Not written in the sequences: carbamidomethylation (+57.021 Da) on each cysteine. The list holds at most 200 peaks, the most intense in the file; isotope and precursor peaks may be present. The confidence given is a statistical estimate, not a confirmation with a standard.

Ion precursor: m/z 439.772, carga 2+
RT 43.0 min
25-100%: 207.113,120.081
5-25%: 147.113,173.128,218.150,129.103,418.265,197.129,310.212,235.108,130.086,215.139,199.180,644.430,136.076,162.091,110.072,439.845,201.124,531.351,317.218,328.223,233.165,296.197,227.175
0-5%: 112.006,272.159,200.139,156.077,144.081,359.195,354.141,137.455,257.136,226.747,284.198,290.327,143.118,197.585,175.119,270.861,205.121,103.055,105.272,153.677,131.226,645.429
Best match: SFLITVAK
Confidence in the match: 99%
Mods: none | Elemental formula: C42H71N9O11 | Theoretical neutral mass: 877.5273 Da | Intensity explained: 75% | Backbone bonds with an ion: 6 of 7 | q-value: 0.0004 | Protein: diguanylate cyclase (TPE_0510, S6A2V8) | Position in protein: 141-148
Labelled peaks:
120.081: F immonium
129.103: y1-H2O
130.086: y1-NH3
147.113: y1
197.129: internal-IT-H2O
199.180: internal-LI-CO
200.139: y2-H2O
201.124: y2-NH3
207.113: a2
215.139: internal-IT
218.150: y2
227.175: internal-LI
235.108: b2
272.159: internal-TVA
310.212: internal-LIT-H2O
317.218: y3
328.223: internal-LIT
418.265: y4
531.351: y5
644.430: y6
645.429: y6 13C

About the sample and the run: Proteins were subjected to digestion with trypsin. MS/MS acquired on Q Exactive.